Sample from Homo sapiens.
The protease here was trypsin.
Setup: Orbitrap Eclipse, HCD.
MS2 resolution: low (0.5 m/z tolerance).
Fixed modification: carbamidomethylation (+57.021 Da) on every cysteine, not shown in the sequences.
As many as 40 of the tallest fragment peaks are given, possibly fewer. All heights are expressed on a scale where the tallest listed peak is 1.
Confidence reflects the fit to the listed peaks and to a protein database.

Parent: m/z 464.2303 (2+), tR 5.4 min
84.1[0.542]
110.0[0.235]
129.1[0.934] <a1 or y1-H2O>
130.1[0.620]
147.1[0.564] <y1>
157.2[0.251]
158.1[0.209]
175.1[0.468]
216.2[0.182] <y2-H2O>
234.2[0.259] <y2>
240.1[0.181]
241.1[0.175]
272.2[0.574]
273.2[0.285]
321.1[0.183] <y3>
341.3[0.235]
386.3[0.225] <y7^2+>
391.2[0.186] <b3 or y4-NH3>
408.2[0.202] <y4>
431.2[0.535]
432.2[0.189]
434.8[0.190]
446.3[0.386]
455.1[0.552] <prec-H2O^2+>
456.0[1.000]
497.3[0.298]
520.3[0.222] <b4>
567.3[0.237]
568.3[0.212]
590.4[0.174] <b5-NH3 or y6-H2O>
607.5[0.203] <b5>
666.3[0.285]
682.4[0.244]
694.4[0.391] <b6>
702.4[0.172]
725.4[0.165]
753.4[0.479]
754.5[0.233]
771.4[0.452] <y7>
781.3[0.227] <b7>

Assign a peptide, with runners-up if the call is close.
RYAESSSK
ID confidence: very strong, 99%

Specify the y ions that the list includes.
y1, y2, y3, y4 and y7.

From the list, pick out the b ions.
b4, b5, b6 and b7.